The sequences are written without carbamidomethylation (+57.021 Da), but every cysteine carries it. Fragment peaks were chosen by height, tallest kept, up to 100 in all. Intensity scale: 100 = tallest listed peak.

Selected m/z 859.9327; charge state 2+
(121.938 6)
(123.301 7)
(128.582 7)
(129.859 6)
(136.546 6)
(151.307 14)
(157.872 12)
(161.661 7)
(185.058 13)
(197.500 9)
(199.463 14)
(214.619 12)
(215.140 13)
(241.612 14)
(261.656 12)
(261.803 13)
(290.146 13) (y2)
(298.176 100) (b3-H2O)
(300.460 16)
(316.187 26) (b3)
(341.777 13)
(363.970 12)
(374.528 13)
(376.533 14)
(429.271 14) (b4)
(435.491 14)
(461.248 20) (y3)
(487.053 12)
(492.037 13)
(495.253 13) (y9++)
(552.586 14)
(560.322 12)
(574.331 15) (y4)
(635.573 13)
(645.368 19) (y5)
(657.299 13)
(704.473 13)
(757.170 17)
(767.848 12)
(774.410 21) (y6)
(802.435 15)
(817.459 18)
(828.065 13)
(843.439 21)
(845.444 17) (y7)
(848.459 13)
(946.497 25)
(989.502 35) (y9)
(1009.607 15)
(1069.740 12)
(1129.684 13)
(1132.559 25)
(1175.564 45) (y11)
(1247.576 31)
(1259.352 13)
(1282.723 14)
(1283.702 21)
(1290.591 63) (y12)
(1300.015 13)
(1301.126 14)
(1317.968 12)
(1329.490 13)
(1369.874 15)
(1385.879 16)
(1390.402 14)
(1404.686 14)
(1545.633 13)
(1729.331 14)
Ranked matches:
1) TTIIDGEGSAEAIK[+43.0058]DR - fairly confident, 90%
PTMs: carbamylation on K14 | Elemental formula: C70H119N21O29 | Theoretical neutral mass: 1717.8483 Da | Mass error: +1.5 ppm | Intensity explained: 35% | Backbone bonds with an ion: 10 of 15 | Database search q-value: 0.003 | From protein: Chaperonin GroEL (groEL, Q3ZYW8) | Residues: 328-343

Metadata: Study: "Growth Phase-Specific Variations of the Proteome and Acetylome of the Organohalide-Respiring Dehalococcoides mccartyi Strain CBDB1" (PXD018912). The sample analysed here came from Dehalococcoides mccartyi CBDB1. Sample conditions: strain: CBDB1; material: cells; medium: carbonate-buffered synthetic medium with acetate, hydrogen and 1,2,3-trichlorobenzene. Protease used: trypsin.